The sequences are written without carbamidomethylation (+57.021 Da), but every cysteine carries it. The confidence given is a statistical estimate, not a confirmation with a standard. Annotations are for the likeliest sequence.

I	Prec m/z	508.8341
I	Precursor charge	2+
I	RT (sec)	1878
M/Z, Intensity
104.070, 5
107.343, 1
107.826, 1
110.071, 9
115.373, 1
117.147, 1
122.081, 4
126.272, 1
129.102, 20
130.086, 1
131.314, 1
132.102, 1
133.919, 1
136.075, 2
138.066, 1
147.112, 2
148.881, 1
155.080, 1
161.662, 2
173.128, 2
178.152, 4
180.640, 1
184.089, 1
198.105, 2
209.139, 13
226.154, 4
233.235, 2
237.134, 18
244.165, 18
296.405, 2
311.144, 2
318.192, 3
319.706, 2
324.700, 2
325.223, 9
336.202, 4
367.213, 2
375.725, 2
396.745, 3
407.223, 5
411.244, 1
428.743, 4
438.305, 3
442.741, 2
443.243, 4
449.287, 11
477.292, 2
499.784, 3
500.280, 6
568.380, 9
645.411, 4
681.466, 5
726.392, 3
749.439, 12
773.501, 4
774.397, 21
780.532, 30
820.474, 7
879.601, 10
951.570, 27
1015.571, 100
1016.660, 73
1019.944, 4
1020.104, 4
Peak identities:
147.112  y1 +K
244.165  y2 +P
568.380  y5 +PVK
681.466  y6 +L
780.532  y7 +V
879.601  y8 +V
237.134  b2 +HV
336.202  b3 +V
449.287  b4 +L
645.411  b6 +PV
773.501  b7 +K
129.102  y1-H2O
130.086  y1-NH3
226.154  y2-H2O
318.192  b3-H2O
209.139  a2
1016.660  precursor
325.223  int PVK
438.305  int LPVK
110.071  immonium H
Best candidate: HVVLPVKPK
Posterior probability: 99%
Theoretical neutral mass: 1015.6542 Da
Explained intensity: 49%
Cleavages seen: 7 of 8
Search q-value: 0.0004
Species: Homo sapiens
Neutral mass: 1015.654 Da

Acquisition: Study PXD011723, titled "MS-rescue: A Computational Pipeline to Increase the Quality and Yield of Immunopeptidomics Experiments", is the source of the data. Species of origin: Homo sapiens. Experimental condition: strain: Jurkat; material: cells; health: T-cell acute lymphoblastic leukemia; treatment: lysis with sodium deoxycholate; dose: 0.25% (w/v); extract: HLA class I immunoprecipitation (W6/32); fraction: pooled even fractions. The peptides under study were measured in the absence of a protease digestion step. The mass spectrometer used for acquisition was Orbitrap Fusion Lumos.